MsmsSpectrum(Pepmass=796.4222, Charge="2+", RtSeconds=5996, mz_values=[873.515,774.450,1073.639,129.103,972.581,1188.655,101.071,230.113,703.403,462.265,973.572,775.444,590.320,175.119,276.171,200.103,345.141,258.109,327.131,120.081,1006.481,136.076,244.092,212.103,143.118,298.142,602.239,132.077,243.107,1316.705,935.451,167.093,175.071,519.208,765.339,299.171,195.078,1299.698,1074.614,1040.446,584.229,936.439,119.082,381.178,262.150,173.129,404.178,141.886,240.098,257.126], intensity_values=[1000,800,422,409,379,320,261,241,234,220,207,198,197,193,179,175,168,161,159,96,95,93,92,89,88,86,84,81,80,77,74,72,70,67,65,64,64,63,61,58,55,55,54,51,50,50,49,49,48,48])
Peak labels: 101.071 immonium Q, 175.071 b2, 175.119 y1, 212.103 internal TQ-H2O, 230.113 internal TQ, 244.092 internal QD, 258.109 b3-H2O, 262.150 y2, 327.131 internal TQD-H2O, 345.141 internal TQD, 404.178 b4, 462.265 y4, 519.208 b5, 590.320 y5, 602.239 b6-H2O, 703.403 y6, 774.450 y7, 873.515 y8, 972.581 y9, 1073.639 y10, 1188.655 y11, 1299.698 y12-NH3, 1316.705 y12
Ranking:
* SSTQDTVVALQSLSR, 0.99
Theoretical neutral mass: 1590.8213 Da
Precursor error: +5.4 ppm
Matched intensity: 67%
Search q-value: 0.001
Protein match: Alpha-2-macroglobulin (A2M, A0A8C0PDB0)
Residues: 1250-1264
Species: Canis lupus
Residues whose order the peaks leave open: S12-L13

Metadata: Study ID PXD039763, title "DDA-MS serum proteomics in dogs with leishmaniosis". Species: Canis lupus familiaris. The sample: material: serum; extract: SCX elution 100 mM NH4HCO3. Digestion of the proteins employed trypsin. Instrument for these spectra: Q Exactive.